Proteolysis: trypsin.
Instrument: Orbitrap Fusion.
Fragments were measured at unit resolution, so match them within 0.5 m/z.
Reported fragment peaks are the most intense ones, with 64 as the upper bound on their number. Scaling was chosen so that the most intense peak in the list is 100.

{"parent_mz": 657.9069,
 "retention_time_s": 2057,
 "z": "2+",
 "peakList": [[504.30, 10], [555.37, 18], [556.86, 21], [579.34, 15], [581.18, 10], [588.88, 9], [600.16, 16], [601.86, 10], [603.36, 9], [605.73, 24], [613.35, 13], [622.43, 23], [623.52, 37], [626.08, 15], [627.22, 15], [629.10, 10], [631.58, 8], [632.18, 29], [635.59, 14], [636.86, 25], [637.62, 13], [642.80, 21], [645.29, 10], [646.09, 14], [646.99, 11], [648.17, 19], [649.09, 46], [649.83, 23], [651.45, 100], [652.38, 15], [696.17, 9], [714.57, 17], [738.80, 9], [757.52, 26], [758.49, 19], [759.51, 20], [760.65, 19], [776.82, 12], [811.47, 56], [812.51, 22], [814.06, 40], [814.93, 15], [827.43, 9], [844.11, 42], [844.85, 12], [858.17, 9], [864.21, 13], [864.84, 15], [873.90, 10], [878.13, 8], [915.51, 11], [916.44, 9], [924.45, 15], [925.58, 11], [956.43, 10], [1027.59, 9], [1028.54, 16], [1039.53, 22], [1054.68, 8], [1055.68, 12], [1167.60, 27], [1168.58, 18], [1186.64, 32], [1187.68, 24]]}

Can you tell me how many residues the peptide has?
The peptide has 11 residues.

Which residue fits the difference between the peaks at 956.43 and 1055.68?
The peaks are 99.25 apart, matching valine (V) with residue mass 99.07.

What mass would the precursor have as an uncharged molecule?
The expression (m/z − 1.00728) × 2 evaluates to 1313.799 Da.

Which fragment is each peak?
[(504.30, "b4"), (649.09, "prec-H2O²⁺"), (714.57, "y6 or b6"), (811.47, "y7"), (812.51, "y7 isotope"), (827.43, "b7"), (924.45, "y8"), (925.58, "y8 isotope"), (956.43, "b8"), (1039.53, "y9"), (1055.68, "b9"), (1186.64, "y10"), (1187.68, "y10 isotope")]

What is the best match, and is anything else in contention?
1. KFDLPIIEVIK (0.99)

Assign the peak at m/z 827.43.
The peak at m/z 827.43 belongs to b7, i.e. the first 7 residues (KFDLPII), charge 1+.

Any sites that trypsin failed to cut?
The enzyme failed to cut after K1, giving a count of 1.

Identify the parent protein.
Leucine--tRNA ligase (leuS, A0ABT5UUW2), residues 354 to 364.